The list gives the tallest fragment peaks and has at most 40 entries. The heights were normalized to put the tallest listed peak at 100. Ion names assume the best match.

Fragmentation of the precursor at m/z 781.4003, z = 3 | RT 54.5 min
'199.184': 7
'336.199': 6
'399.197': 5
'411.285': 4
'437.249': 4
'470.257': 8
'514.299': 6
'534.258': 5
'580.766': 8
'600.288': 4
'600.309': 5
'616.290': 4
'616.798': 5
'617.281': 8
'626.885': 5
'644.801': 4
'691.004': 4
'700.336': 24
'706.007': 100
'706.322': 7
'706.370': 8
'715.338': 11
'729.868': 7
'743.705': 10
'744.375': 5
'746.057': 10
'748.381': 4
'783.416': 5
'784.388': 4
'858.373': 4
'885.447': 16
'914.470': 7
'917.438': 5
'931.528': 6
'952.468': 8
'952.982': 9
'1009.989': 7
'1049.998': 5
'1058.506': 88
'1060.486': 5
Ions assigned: 199.184 = a2; 437.249 = y3; 534.258 = y9-H2O++; 600.288 = y10++; 600.309 = y4; 706.007 = y18+++; 715.338 = y5; 743.705 = y19+++; 885.447 = y7; 952.468 = y16++; 1009.989 = y17++; 1049.998 = y18-NH3++; 1058.506 = y18++
Best hit: ILPDGTNRYINEAGLDYYVR
Reliability: 0.90
PTMs: none | Chemical formula: C105H160N28O33 | Residues whose order the peaks leave open: G5-I10, N11-A13, G14-L15, Y18-R20

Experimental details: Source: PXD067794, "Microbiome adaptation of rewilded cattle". Species: Bos taurus. The study examines the gut microbiome of a herd of rewilded cattle foraging on forest plants, grasses and seaweeds, using metagenomics, metaproteomics and plant DNA sequencing. Faecal samples from one collection period were analysed by metaproteomics to see which forages are digested and how microbial functions look. The sample: material: feces; setting: rewilded free-ranging herd, forest and coastal foraging; extract: microbial cell protein, in-gel tryptic digest. Cleavage enzyme: trypsin. Mass spectrometer used: timsTOF Pro.